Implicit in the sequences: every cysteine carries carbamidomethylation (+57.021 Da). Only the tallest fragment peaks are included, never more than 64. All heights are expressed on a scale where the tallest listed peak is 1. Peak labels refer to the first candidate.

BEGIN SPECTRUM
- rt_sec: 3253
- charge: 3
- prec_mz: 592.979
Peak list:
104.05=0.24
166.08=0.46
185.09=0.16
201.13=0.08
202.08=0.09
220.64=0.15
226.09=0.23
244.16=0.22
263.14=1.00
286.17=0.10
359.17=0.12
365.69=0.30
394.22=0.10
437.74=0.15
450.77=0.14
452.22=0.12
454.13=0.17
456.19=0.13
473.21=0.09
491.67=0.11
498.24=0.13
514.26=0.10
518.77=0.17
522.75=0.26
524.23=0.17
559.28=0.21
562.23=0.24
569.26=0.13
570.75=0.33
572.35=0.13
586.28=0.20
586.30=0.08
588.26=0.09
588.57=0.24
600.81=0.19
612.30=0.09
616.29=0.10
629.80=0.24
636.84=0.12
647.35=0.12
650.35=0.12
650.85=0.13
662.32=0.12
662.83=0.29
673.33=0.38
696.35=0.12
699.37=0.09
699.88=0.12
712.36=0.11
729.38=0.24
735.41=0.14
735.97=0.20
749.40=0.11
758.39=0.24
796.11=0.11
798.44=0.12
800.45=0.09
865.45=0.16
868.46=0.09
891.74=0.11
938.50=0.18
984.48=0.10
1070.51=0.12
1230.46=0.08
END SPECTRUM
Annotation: 166.08 y1 | 263.14 y2 | 616.29 b7 | 729.38 b8 | 559.28 y5-H2O | 938.50 b10-H2O | 1070.51 b11-NH3 | 104.05 immonium M
Likeliest peptide: VGASEATLLNMLNISPF
Est. probability: 0.80
Measured neutral mass: 1775.915 Da

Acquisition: The sample was taken from Homo sapiens. The sample: strain: HepaRG; material: differentiated HepaRG cells. Digest: trypsin. MS/MS acquired on 6550 iFunnel Q-TOF LC/MS.